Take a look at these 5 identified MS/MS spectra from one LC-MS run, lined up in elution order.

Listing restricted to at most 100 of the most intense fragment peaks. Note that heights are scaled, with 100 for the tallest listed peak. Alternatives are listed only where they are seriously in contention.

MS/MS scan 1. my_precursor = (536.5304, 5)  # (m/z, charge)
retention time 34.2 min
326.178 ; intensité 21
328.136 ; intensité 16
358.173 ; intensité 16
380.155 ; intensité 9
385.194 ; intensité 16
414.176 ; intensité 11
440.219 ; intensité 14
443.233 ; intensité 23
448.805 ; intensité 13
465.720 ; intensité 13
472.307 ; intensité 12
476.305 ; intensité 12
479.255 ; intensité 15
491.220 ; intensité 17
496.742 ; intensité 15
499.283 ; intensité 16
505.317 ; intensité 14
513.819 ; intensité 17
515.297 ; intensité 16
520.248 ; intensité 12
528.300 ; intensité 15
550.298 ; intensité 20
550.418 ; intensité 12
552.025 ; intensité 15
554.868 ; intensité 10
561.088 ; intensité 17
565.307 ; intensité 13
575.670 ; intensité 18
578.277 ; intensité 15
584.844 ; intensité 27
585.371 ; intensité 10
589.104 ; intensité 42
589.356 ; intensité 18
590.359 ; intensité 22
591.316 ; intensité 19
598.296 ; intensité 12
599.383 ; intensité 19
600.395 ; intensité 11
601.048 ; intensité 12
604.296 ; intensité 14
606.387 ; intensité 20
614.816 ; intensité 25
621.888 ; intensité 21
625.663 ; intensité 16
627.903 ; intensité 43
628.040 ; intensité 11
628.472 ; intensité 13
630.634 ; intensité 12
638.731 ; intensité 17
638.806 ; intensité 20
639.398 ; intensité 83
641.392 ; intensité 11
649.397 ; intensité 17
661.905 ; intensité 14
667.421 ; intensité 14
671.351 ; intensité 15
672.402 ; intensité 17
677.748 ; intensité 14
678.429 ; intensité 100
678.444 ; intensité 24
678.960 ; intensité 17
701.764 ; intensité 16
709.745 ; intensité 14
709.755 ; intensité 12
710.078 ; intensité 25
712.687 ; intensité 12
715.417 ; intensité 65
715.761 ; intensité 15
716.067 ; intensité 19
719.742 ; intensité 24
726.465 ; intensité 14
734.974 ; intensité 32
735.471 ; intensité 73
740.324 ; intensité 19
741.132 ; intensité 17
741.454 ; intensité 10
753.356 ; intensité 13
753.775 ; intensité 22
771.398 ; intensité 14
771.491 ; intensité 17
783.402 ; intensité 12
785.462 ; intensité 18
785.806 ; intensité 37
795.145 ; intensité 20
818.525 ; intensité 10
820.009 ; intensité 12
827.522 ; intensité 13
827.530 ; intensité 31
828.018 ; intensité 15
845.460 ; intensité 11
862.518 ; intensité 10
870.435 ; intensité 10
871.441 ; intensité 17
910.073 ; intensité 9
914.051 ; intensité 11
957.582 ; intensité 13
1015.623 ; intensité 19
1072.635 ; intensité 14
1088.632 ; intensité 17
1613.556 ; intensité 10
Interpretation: VLLPLDNPYGKITGTVKRKLPSRL (90%)
PTMs: none
Formula: C123H212N34O32
Theoretical neutral mass: 2677.6007 Da
Ion assignments:
y15+++	552.025
y5	585.371
y10++	599.383
y16+++	606.387
y11++	627.903
y17+++	638.731
y12++	678.429
y13-NH3++	726.465
y13++	734.974
y15-H2O++	818.525
y15++	827.530
b8	862.518
y17++	957.582

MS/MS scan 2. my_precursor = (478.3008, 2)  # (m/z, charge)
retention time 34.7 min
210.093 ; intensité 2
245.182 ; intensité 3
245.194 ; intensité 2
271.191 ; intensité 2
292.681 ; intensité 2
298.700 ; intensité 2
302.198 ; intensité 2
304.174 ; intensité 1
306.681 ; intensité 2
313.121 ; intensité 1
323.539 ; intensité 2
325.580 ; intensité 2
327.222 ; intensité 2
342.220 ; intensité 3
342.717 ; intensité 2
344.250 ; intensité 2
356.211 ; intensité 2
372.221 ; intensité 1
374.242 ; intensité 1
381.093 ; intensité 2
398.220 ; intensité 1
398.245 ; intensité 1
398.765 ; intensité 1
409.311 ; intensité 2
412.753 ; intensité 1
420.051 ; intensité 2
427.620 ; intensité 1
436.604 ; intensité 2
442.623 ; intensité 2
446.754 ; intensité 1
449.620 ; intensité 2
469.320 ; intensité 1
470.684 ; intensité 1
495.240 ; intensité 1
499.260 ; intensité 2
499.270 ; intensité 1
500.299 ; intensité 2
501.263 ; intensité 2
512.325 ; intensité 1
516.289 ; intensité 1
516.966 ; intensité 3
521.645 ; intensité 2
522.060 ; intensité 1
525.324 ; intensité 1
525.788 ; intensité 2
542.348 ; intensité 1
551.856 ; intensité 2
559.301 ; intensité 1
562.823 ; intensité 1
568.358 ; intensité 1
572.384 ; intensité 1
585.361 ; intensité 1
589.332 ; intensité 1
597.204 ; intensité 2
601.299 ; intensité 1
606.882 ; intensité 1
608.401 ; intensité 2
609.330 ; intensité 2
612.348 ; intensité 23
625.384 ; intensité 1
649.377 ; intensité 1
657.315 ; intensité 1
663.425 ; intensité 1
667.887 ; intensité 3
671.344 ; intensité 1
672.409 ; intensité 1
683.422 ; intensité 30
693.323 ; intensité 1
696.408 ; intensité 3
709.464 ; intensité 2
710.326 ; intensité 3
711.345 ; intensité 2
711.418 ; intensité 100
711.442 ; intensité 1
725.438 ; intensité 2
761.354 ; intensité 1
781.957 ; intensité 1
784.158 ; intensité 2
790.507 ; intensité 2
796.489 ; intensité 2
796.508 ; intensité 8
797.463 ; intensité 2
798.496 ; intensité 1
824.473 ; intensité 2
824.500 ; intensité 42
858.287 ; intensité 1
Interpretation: SGPRTLVLL (98%)
PTMs: none
Formula: C43H78N12O12
Theoretical neutral mass: 954.5862 Da
Ion assignments:
y2	245.182
b6++	306.681
y3	344.250
b7++	356.211
b4	398.220
b8++	412.753
b5	499.260
b6	612.348
a7	683.422
b7	711.418
a8	796.508
b8	824.500

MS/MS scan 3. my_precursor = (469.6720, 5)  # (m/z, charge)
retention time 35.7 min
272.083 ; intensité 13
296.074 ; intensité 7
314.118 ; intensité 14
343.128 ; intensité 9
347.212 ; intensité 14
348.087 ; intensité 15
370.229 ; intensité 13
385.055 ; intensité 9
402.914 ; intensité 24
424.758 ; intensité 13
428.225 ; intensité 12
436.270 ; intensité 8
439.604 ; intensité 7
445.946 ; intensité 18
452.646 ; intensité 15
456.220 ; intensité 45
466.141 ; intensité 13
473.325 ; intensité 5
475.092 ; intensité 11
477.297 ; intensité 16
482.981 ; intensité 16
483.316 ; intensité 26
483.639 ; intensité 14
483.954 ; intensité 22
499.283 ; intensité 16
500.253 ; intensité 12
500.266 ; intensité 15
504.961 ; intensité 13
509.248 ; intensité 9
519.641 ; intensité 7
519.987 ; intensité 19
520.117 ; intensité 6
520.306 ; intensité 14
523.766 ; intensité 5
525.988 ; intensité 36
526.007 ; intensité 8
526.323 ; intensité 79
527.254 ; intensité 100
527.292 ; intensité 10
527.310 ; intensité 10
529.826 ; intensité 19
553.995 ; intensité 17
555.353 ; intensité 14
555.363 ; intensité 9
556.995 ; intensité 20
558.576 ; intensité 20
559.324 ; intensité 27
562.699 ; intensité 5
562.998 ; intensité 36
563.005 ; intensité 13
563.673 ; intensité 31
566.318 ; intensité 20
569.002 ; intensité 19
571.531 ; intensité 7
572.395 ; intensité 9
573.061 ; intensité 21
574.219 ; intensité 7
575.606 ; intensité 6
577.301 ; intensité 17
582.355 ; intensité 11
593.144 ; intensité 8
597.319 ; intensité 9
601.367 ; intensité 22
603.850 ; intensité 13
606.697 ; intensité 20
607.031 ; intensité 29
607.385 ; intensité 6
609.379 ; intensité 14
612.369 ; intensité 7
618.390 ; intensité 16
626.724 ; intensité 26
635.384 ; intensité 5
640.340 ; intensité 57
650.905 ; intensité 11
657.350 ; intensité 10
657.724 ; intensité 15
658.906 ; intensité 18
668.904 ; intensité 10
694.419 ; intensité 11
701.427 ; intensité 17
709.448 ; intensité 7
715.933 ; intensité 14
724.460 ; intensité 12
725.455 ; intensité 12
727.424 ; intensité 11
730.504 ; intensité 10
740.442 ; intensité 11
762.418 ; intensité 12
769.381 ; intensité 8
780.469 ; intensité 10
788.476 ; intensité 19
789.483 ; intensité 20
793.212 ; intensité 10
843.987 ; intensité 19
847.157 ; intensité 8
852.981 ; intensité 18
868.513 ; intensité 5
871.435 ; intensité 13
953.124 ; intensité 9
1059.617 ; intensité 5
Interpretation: (+42.01)-ADRAALEELVRLQGAHVRGLK (90%)
PTMs: acetylation on the N-terminus
Formula: C101H174N34O30
Theoretical neutral mass: 2343.3135 Da
Ion assignments:
a4	428.225
b4	456.220
y4	473.325
y13+++	482.981
y13+++ M+1	483.316
b5-H2O	509.248
y14+++	525.988
b5	527.254
y5-NH3	555.363
y15+++	569.002
y5	572.395
y16+++	606.697
y16+++ M+1	607.031
b6	640.340
y12-NH3++	658.906
y6	709.448
b7	769.381
y7	780.469
y14++	788.476
y15-H2O++	843.987
y15++	852.981

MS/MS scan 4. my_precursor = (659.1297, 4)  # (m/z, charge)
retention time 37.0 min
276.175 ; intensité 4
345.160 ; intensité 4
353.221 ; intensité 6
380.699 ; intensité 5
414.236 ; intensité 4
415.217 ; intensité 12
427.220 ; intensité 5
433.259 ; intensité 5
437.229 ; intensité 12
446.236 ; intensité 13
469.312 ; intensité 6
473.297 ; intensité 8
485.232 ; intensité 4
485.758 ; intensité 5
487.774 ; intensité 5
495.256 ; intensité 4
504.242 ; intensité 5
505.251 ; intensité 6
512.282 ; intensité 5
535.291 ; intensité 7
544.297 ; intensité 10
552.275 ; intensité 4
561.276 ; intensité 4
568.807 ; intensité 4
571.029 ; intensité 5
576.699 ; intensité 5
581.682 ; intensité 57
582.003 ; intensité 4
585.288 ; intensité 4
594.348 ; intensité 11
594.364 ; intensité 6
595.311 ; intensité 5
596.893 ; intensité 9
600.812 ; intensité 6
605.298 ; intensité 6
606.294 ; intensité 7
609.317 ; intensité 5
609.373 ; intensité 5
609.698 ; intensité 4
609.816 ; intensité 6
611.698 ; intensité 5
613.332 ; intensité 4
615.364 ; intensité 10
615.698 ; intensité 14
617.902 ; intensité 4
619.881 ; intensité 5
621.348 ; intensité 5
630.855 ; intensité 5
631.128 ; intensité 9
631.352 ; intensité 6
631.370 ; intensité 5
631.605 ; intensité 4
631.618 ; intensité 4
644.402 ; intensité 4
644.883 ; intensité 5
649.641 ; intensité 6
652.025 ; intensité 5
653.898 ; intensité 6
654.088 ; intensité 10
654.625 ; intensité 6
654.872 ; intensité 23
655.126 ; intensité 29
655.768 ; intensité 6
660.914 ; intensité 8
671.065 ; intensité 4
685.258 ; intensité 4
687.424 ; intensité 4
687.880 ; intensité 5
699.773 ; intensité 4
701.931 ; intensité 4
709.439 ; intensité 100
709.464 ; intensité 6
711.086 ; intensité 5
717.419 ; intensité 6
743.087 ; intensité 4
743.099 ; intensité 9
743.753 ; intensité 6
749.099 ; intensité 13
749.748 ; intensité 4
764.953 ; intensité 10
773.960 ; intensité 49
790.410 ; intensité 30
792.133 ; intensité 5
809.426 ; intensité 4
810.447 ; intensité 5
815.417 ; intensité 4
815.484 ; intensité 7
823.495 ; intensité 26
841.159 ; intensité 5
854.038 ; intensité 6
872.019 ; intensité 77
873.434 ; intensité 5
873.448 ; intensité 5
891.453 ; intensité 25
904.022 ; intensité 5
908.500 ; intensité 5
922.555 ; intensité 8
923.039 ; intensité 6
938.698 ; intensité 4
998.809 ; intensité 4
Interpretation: (+42.01)-AFKDTGKTPVEPEVAIHRIRITL (90%)
PTMs: acetylation on the N-terminus
Formula: C119H197N33O34
Theoretical neutral mass: 2632.4701 Da
Ion assignments:
TPVE internal	427.220
b8-H2O++	437.229
b8++	446.236
y12+++	473.297
b9-H2O++	485.758
b4	504.242
b10-H2O++	535.291
b10++	544.297
y15+++	581.682
b5	605.298
y16+++	615.364
y16+++ M+1	615.698
parent-H2O++++	654.625
parent-NH3++++	654.872
parent-NH3++++ M+1	655.126
y11++	660.914
y12++	709.439
y20+++	749.099
y13-H2O++	764.953
y13++	773.960
b7	790.410
y14++	823.495
y15++	872.019
b8-H2O	873.448
b8	891.453
y16++	922.555

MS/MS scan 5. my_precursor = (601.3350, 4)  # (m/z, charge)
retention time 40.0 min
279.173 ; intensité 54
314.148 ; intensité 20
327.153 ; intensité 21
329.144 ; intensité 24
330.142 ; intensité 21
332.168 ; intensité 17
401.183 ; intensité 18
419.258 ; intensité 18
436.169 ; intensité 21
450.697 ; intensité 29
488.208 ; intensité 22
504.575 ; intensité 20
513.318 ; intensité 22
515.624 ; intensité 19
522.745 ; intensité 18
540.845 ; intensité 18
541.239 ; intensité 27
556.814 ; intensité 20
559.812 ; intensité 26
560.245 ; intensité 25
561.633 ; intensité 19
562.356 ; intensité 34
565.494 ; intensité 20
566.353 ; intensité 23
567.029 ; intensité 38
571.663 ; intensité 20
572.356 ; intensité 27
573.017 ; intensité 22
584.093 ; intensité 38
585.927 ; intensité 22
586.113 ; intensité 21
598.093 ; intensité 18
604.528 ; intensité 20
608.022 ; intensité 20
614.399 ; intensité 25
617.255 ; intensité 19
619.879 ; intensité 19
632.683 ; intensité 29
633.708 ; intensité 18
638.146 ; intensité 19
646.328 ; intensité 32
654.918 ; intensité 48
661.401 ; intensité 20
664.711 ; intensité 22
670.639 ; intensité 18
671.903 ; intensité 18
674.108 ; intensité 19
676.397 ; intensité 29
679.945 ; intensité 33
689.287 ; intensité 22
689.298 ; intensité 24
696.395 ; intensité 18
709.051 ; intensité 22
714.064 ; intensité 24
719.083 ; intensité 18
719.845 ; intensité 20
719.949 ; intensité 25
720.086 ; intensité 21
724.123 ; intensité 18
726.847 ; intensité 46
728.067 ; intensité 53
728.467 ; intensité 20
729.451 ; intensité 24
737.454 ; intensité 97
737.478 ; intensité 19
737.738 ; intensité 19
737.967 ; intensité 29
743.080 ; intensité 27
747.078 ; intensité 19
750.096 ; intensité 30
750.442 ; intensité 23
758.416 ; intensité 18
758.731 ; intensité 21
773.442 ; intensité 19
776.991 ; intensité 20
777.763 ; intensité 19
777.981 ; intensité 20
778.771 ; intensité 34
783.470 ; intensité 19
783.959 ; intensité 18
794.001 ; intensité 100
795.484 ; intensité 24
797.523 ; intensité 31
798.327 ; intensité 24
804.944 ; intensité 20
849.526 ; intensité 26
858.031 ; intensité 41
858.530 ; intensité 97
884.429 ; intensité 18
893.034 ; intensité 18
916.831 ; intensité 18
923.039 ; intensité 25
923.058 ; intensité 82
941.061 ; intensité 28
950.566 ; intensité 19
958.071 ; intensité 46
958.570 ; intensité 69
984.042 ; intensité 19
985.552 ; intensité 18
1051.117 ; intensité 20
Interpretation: ASSGGQAEQLDALVKKDKVVVFL (90%)
PTMs: none
Formula: C107H180N28O34
Theoretical neutral mass: 2401.3217 Da
Ion assignments:
y2	279.173
b6	488.208
b7-H2O	541.239
y15+++	572.356
y12++	679.945
y13++	737.454
y14++	794.001
y15++	858.031
y17++	958.071
y17++ M+1	958.570

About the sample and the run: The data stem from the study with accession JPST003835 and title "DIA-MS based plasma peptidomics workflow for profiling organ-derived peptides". Sample species: Mus musculus. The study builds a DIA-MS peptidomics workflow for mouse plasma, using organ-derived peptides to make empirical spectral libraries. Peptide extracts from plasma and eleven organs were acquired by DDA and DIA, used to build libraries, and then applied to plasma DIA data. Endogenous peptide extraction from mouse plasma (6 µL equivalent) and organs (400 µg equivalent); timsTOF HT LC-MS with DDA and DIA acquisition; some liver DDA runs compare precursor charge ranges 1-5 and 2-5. Conditions of this sample: material: liver; extract: endogenous peptide extract. Keep in mind that nobody digested this sample with a protease before measuring it. Instrument | timsTOF HT.